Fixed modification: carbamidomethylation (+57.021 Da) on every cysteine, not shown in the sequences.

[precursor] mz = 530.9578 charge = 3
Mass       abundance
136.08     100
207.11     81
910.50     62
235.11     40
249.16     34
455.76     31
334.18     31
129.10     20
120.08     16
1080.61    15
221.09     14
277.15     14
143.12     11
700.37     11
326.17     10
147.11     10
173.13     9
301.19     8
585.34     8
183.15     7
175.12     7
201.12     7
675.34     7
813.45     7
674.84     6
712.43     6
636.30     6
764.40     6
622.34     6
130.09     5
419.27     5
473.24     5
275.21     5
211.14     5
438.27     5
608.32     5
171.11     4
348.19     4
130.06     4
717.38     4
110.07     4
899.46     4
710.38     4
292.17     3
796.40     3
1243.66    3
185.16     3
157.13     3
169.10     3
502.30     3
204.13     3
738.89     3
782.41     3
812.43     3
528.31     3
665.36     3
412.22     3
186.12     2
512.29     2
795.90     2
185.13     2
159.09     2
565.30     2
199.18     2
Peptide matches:
#1 AYLYGLPLDFYKK (0.99)
Mods: none; Chemical formula: C80H115N15O19; Calculated monoisotopic mass: 1589.8494 Da; Precursor error: +1.4 ppm; Intensity explained: 82%; Bonds covered: 11 of 12; Order taken from the database: A1-Y2
Explained peaks:
  120.08 imm F
  129.10 y1-H2O
  130.09 y1-NH3
  136.08 imm Y
  143.12 int(GL-CO)
  147.11 y1
  171.11 int(GL)
  183.15 int(LP-CO)
  207.11 a2
  211.14 int(LP)
  221.09 int(YG)
  235.11 b2
  249.16 int(YL-CO)
  275.21 y2
  277.15 int(YL)
  292.17 int(YK)
  326.17 int(PLD)
  334.18 int(LYG)
  348.19 b3
  438.27 y3
  455.76 y7²⁺
  473.24 int(PLDF)
  512.29 y8²⁺
  585.34 y4
  622.34 y10²⁺
  636.30 int(PLDFY)
  700.37 y5
  764.40 int(PLDFYK)
  813.45 y6
  910.50 y7
  1080.61 y9
  1243.66 y10

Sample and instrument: Cleaved with trypsin.